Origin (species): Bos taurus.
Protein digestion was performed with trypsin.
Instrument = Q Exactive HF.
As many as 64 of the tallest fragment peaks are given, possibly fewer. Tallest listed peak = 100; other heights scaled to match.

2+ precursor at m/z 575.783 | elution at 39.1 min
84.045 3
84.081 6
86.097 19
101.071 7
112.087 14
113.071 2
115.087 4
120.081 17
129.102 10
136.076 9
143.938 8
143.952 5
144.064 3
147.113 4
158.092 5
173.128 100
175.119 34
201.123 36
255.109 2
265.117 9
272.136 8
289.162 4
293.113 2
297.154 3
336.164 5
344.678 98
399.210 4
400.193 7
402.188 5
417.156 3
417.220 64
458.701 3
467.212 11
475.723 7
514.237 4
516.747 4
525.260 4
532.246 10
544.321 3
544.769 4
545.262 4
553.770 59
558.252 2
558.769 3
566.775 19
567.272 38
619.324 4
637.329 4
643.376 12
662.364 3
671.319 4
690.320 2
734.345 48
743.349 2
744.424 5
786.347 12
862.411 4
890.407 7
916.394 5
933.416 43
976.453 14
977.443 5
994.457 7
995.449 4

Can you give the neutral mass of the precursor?
Mass (neutral) 1149.551 Da, computed as (m/z − 1.00728) × 2.

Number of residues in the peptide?
9 residues in total.

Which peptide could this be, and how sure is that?
* TVFDRDQNR [99%]

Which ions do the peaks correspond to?
m/z 173.128: a2
m/z 344.678: y5^2+
m/z 417.220: y3
m/z 734.345: b6
m/z 933.416: y7-NH3
m/z 567.272: parent-NH3^2+
m/z 201.123: b2
m/z 175.119: y1
m/z 566.775: parent-H2O^2+
m/z 120.081: F immonium
m/z 112.087: R-NH3 immonium
m/z 976.453: b8
m/z 786.347: y6-NH3
m/z 467.212: y7-NH3^2+
m/z 532.246: y4
m/z 272.136: y2-NH3
m/z 475.723: y7^2+
m/z 101.071: Q immonium
m/z 400.193: y3-NH3
m/z 336.164: y5-NH3^2+
m/z 402.188: y6^2+
m/z 158.092: y1-NH3
m/z 862.411: b7
m/z 525.260: y8^2+
m/z 671.319: y5-NH3
m/z 289.162: y2
m/z 516.747: y8-NH3^2+
m/z 514.237: y4-H2O
m/z 619.324: b5
m/z 399.210: y3-H2O
m/z 84.045: Q-NH3 immonium

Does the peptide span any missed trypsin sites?
Cleavage did not occur after R5; the total is 1.

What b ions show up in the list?
b2, b5, b6, b7 and b8.

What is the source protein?
Cathepsin D (CTSD, P80209), residues 373 to 381 (shared; other genes: 1).

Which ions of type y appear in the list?
y1, y2, y3, y4, y5, y6, y7 and y8.